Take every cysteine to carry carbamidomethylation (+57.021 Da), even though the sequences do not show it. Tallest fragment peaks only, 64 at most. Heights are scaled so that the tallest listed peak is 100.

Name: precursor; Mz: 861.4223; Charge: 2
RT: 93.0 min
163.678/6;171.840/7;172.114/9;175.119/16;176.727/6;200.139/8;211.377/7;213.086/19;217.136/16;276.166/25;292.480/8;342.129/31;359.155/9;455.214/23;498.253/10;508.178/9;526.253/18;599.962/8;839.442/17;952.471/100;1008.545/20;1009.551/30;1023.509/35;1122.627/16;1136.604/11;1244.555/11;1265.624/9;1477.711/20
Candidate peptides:
  MIPDELAPTYSLDTR	very high
PTMs: none
Monoisotopic mass: 1720.8342 Da
Precursor mass error: -2.4 ppm
Cleavages seen: 6 of 14
Specificity: one end was not made by the enzyme
Order not fixed by the main ion series: M1-I2, P3-D4, E5-L6, P8-D13
Explained peaks: {"y8": 952.471, "y9": 1023.509, "internal PDE": 342.129, "y2": 276.166, "internal IPDE": 455.214, "y13": 1477.711, "internal PD": 213.086, "internal PDELA": 526.253, "a2": 217.136, "y1": 175.119, "y11": 1265.624}

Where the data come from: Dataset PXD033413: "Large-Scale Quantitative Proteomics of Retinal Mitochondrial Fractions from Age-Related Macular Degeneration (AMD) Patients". Source organism: Homo sapiens. Recorded for this sample: material: retinal pigment epithelium, organelle-enriched fraction; clinical group: no AMD (Minnesota Grading System stage 1). Proteolysis was carried out with trypsin. Which instrument? Orbitrap Fusion Lumos.